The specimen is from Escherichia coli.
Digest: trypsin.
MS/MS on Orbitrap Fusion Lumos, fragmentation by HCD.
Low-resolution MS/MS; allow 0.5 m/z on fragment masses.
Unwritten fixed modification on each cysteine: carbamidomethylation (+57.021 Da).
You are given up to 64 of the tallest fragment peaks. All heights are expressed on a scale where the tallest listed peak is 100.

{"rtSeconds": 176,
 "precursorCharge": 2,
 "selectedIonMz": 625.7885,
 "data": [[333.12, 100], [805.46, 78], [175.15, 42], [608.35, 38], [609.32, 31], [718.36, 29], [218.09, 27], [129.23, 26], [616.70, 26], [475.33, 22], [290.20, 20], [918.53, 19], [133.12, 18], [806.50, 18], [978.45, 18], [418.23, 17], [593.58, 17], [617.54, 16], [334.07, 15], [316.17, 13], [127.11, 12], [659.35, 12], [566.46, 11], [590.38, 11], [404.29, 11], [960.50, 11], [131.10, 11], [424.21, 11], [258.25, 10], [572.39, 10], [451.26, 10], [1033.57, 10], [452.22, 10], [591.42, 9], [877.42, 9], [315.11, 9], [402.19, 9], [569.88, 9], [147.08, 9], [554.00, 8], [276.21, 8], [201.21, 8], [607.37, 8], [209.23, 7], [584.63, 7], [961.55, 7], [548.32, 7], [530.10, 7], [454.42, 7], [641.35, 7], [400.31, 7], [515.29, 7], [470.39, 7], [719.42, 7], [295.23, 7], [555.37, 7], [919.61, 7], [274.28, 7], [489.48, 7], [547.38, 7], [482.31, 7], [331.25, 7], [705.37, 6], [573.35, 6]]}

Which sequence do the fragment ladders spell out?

The uncharged mass of the precursor at m/z 625.7885 (2+) is 1249.562 Da.

y series, reading in from the C-terminus, initial value water plus a proton (19.018):
y1 147.08: +128.06 = K/Q
y2 276.21: +129.13 = E
y3 404.29: +128.08 = K/Q
y4 475.33: +71.04 = A
y5 590.38: +115.05 = D
y 718.36: +127.98 = possibly K/Q, or A + G
y 805.46: +87.10 = S
y 918.53: +113.07 = L/I
y 1033.57: +115.04 = D
MH+ exceeds the last y ion by 217.00, corresponding to possibly C(+57.02) + G

The b series is read from the N-terminus and starts from a proton (1.007):
b2 218.09: +217.08 = possibly C(+57.02) + G
b3 333.12: +115.03 = D

That gives <gap 217.08>DLS<gap 127.98>DA(K/Q)E(K/Q); these steps do not settle the rest. Leu and Ile weigh the same, so both are written L.

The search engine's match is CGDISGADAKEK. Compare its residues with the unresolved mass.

- C[+57.0215]G: calculated 217.052, observed 217.08
- GA: calculated 128.059, observed 127.98
Calculated mass 1249.561 Da; observed 1249.562 Da.

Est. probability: 99%
Annotated peaks: y1-H2O+ at 129.23, a1+ at 133.12, y1+ at 147.08, b2+ at 218.09, y2+ at 276.21, b3-H2O+ at 315.11, y6++ at 331.25, b3+ at 333.12, y3+ at 404.29, a4+ at 418.23, y4+ at 475.33, b5-H2O+ at 515.29, y5-H2O+ or b6-H2O+ at 572.39, y5+ at 590.38, precursor-H2O++ at 616.70, y7+ at 718.36, y7+ iso1 at 719.42, y8+ at 805.46, y8+ iso1 at 806.50, y9+ at 918.53, y9+ iso1 at 919.61, y10+ at 1033.57